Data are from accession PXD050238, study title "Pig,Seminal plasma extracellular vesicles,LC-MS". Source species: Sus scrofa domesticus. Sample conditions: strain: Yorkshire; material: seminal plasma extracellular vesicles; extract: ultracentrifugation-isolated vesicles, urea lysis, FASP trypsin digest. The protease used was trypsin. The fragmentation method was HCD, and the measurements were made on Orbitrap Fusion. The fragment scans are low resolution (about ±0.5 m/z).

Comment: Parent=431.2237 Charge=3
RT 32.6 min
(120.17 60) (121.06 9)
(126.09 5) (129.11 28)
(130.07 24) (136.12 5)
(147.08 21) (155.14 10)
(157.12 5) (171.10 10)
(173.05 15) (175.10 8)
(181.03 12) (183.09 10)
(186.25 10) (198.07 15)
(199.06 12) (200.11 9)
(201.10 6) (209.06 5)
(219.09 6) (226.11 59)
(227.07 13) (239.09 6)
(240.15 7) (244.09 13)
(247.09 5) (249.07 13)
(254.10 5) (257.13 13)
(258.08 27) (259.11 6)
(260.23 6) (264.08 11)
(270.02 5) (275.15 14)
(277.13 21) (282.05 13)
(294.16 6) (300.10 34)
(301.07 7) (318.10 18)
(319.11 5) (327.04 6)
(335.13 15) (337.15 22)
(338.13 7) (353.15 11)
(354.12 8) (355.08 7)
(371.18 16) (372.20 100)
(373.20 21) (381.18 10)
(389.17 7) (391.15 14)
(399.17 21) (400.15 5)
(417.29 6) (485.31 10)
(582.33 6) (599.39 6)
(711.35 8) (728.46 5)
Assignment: ESTVFENLPQK (0.99)
PTMs: none
Molecular formula: C57H90N14O20
Bond coverage: 8 of 10
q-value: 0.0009
Measured neutral mass: 1290.649 Da
Stretches of unproven order: E1-T3
Annotation:
372.20 → y3
120.17 → imm F
300.10 → y5²⁺ or b3-H2O
129.11 → y1-H2O
258.08 → y2-NH3
399.17 → b4-H2O
373.20 → y3 13C
147.08 → y1
318.10 → b3
275.15 → y2
257.13 → y2-H2O
485.31 → y4
599.39 → y5
417.29 → b4
728.46 → y6
400.15 → b4-H2O 13C